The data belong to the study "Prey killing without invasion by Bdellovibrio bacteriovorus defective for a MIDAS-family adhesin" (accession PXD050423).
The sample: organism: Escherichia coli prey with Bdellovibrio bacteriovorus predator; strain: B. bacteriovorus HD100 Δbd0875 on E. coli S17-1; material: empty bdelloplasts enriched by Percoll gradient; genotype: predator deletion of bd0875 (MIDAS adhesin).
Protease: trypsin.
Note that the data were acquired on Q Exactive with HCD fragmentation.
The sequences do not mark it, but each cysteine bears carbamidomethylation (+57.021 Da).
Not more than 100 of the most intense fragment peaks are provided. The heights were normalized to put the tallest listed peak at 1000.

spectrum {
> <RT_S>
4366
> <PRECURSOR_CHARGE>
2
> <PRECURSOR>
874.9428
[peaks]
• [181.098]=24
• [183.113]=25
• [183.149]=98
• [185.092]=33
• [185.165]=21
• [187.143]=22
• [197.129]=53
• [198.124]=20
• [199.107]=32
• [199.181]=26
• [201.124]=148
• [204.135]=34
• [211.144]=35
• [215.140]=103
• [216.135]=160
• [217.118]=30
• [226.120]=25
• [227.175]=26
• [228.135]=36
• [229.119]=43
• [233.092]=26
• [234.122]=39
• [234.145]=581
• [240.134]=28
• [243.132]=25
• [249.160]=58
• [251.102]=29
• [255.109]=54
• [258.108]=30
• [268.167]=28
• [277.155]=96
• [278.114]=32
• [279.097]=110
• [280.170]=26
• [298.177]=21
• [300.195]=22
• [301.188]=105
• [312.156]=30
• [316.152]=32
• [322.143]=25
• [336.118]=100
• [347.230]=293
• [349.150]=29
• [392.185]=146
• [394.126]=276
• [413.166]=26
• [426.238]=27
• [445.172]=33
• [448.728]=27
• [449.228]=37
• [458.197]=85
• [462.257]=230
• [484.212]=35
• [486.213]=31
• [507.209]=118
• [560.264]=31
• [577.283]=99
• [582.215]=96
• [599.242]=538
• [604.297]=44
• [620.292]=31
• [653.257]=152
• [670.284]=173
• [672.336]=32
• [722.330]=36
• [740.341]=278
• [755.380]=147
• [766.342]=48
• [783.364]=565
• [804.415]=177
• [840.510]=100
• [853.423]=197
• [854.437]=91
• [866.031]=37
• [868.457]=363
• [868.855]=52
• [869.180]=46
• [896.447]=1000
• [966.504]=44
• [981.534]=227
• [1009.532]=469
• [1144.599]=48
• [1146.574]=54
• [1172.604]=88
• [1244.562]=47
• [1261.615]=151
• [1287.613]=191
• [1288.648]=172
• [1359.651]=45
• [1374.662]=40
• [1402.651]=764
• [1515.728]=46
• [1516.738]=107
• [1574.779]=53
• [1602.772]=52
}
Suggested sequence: [+26.0157]-DRGEDALIIYDDLSK (confidence 0.50); alternatively none of these (confidence 0.50)
Observed mass: 1747.871 Da
Assigned peaks: 183.113 is internal-LS-H2O | 199.181 is internal-LI-CO | 201.124 is internal-LS | 216.135 is y2-H2O | 217.118 is y2-NH3 | 227.175 is internal-LI | 229.119 is internal-DL | 234.145 is y2 | 249.160 is internal-IY-CO | 251.102 is internal-YD-CO | 277.155 is internal-IY | 279.097 is internal-YD | 316.152 is internal-DLS | 347.230 is y3 | 392.185 is b7++ | 394.126 is internal-YDD | 448.728 is b8++ | 458.197 is internal-RGED | 462.257 is y4 | 484.212 is b4 | 507.209 is internal-IYDD | 560.264 is y5-NH3 | 577.283 is y5 | 582.215 is b5-NH3 | 599.242 is b5 | 653.257 is b6-NH3 | 670.284 is b6 | 722.330 is y6-H2O | 740.341 is y6 | 766.342 is b7-NH3 | 783.364 is b7 | 804.415 is y14++ | 853.423 is y7 | 868.457 is a8 | 896.447 is b8 | 966.504 is y8 | 981.534 is a9 | 1009.532 is b9 | 1144.599 is a10 | 1172.604 is b10 | 1287.613 is b11 | 1374.662 is a12 | 1402.651 is b12 | 1515.728 is b13 | 1574.779 is a14 | 1602.772 is b14